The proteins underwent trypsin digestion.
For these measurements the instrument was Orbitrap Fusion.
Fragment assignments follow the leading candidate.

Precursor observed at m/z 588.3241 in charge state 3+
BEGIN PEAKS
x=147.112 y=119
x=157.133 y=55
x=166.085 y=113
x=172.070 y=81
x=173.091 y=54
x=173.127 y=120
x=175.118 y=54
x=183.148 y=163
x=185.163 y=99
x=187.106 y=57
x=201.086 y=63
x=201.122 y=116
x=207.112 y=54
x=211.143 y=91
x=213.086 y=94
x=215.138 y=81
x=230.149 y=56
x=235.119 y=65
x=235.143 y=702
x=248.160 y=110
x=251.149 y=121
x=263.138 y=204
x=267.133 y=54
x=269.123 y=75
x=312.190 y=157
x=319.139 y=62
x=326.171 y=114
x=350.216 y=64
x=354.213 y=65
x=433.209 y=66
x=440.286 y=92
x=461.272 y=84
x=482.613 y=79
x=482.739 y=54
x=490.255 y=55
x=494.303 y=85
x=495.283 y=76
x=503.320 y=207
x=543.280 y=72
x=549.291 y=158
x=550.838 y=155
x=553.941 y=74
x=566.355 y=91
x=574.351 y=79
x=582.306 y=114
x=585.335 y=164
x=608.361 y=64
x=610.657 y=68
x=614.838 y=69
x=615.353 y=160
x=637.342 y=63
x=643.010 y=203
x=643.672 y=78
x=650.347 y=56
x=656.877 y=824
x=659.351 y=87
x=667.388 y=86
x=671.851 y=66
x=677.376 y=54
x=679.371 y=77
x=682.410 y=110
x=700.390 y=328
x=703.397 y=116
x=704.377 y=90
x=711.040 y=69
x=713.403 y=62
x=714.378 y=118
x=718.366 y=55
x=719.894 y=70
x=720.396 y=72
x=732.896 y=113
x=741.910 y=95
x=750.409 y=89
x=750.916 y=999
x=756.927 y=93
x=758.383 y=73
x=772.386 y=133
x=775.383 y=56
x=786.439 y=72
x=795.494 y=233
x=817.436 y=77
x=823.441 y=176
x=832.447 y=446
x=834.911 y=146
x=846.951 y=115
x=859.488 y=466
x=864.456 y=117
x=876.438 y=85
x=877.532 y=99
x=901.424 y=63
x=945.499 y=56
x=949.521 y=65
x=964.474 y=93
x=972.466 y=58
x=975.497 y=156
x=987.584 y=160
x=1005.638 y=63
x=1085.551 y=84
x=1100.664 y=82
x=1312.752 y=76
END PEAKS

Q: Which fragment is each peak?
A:
147.112 y1 +K
461.272 y5
574.351 y6 +L
703.397 y7 +E
859.488 y9 +GV
987.584 y10 +K
1100.664 y11 +L
550.838 y11++
1312.752 y13 +PD
656.877 y13++
700.390 y14++ +S
750.916 y15++ +T
832.447 y16++ +Y
263.138 b2 +VY
741.910 y15-H2O++
823.441 y16-H2O++
433.209 b4-H2O
671.851 b13-NH3++
235.143 a2
173.127 internal SL-CO
201.122 internal SL
213.086 internal PD
326.171 internal PDL

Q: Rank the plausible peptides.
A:
1. VYTSPDLKGVELGGSLK, probability 0.99

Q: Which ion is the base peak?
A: The peak at m/z 750.916 is y15++: the last 15 residues (TSPDLKGVELGGSLK), charge 2+.

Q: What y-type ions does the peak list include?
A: y1, y5, y6, y7, y9, y10, y11, y13, y14, y15 and y16.